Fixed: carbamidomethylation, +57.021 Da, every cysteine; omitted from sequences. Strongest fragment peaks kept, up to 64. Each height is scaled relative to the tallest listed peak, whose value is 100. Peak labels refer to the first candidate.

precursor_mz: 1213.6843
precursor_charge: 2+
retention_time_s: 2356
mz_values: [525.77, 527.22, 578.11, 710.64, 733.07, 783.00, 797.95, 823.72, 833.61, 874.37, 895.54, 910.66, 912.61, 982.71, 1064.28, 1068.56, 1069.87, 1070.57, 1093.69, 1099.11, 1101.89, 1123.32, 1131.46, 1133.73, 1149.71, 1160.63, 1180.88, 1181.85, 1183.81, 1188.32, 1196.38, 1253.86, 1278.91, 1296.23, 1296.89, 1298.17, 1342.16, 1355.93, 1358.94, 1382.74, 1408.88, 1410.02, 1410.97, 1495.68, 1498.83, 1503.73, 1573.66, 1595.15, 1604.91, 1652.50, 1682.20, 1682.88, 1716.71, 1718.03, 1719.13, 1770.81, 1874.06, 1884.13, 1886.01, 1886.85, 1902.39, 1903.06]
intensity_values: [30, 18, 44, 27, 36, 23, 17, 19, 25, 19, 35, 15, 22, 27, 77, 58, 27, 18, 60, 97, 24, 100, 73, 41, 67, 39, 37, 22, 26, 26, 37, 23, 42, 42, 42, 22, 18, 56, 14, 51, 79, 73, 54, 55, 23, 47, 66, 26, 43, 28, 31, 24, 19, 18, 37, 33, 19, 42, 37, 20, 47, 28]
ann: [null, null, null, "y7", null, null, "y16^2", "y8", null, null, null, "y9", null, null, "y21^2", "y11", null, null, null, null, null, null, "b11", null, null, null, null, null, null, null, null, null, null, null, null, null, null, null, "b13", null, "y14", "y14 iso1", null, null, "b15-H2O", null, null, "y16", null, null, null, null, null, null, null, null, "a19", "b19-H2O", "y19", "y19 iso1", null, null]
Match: VLSQISFGSVLNISASLANPALPK (fairly confident, 90%)
PTMs: none
Chemical formula: C110H184N28O33
Monoisotopic mass: 2425.3581 Da
Backbone bonds with an ion: 9 of 23
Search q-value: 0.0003

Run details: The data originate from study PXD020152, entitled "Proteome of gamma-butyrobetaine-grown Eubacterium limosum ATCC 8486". Source species: Eubacterium limosum. Experimental condition: strain: ATCC 8486; genome: CP019962.1; material: cells; treatment: gamma-butyrobetaine as growth substrate; dose: 50 mM; medium: defined anaerobic low salt medium. Digestion of the proteins employed trypsin. Analysis was carried out on Orbitrap Fusion. Fragment tolerance: 0.5 m/z.